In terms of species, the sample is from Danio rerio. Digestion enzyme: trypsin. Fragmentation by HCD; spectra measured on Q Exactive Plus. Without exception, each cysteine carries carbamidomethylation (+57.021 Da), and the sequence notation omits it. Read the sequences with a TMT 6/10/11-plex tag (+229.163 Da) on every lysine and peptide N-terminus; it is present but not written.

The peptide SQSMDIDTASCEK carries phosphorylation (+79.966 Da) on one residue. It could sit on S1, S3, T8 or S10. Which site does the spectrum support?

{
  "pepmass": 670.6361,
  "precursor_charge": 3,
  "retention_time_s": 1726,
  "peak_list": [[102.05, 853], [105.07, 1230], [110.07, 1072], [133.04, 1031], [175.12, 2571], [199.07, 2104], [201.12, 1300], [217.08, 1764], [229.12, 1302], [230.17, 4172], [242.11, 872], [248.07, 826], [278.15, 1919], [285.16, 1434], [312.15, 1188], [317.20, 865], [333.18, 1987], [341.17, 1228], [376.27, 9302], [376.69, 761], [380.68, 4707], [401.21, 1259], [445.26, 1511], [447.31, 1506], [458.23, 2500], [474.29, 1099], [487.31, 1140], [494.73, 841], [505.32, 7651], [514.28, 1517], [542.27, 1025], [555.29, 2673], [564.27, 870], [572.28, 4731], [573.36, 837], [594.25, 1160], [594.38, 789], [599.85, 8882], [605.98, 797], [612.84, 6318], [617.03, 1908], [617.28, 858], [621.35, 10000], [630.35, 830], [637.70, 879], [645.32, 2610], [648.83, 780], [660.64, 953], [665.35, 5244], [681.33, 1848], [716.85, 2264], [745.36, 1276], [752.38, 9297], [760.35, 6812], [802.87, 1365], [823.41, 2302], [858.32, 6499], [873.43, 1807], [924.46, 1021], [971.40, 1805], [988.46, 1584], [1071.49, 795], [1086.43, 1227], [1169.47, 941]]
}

SQS(ph)MDIDTASCEK, modified at S3. Supporting ion data: b1+ at 317.20 and b2+ at 445.26. Fit: S3, not S1. The ion evidence from b5+ at 858.32, b6+ at 971.40 and b7+ at 1086.43 matches a modified S3 and not a modification on T8. The ion evidence from y4+ at 752.38, y5+ at 823.41 and b5+ at 858.32 matches a modified S3 and not a modification on S10.

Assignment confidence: very strong
Peak annotations: 376.27: y1+, 752.38: y4+, 505.32: y2+, 760.35: b5-H3PO4+, 858.32: b5+, 665.35: y3+, 230.17: cleaved tag, 645.32: b4-H3PO4+, 823.41: y5+, 199.07: internal DT-H2O, 333.18: y3++, 873.43: b6-H3PO4+, 971.40: b6+, 217.08: internal DT, 988.46: b7-H3PO4+, 514.28: b3-H3PO4+, 445.26: b2+, 229.12: internal DI, 201.12: internal DI-CO, 1086.43: b7+, 594.25: b3-H2O+, 487.31: y2-H2O+, 133.04: imm C(cam), 924.46: y6+, 1169.47: b8-H2O+, 317.20: b1+, 102.05: imm E, 248.07: internal SC, 376.69: y4++